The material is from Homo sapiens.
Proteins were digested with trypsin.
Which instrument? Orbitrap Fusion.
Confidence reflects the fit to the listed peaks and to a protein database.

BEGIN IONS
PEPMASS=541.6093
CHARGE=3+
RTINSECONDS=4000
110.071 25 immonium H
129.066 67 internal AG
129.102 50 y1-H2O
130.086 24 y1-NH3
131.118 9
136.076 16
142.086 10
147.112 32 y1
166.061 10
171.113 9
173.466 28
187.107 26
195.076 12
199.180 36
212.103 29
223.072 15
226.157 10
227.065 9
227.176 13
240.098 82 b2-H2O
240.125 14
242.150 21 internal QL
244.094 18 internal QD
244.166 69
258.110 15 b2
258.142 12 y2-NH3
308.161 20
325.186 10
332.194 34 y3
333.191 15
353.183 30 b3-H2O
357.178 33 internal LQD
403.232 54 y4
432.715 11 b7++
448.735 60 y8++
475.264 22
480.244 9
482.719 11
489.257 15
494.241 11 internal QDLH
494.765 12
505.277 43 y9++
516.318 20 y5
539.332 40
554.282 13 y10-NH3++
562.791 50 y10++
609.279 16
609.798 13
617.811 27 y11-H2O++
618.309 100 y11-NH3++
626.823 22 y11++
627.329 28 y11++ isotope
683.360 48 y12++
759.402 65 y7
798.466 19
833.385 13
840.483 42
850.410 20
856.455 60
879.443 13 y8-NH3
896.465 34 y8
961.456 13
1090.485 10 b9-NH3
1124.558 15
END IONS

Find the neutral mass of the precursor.
1621.806 Da, from (m/z − 1.00728) × 3.

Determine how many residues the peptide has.
14 residues.

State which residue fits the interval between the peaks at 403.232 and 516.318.
Difference 113.086, in line with leucine or isoleucine (L/I) (residue mass 113.084).

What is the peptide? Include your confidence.
EQLQDLHDQIAGQK - confident, 99%

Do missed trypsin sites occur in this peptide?
There are none.